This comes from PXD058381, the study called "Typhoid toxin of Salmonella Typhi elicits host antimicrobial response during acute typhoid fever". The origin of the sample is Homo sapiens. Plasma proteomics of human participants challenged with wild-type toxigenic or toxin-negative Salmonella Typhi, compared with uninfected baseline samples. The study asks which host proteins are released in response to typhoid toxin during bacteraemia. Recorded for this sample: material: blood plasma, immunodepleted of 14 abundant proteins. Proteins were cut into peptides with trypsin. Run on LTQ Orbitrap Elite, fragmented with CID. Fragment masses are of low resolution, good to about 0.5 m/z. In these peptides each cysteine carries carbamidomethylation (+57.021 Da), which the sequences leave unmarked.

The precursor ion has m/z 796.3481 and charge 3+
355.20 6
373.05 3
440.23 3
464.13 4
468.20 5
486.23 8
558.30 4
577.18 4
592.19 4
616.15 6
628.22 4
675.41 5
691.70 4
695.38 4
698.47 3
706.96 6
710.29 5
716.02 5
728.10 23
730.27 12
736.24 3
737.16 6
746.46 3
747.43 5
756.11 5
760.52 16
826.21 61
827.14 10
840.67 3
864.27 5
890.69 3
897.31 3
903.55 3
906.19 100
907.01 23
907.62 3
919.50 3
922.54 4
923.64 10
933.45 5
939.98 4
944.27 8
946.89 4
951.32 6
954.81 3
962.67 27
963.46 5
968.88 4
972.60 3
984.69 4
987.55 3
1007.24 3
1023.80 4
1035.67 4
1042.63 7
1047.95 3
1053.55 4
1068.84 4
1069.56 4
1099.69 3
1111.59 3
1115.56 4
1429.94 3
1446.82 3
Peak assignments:
  728.10 y13 2+
  826.21 y15 2+ +PV
  906.19 y16 2+ +C
  962.67 y17 2+ +I
  1042.63 y18 2+ +C
  464.13 b3 +[+27.9949]-CDC
  577.18 b4 +I
  737.16 b5 +C
  933.45 b7 +PV
Best candidate: [+27.9949]-CDCICPVGSQGLACEVSYRK 0.40 / another sequence or form 0.60
Precursor neutral mass: 2386.022 Da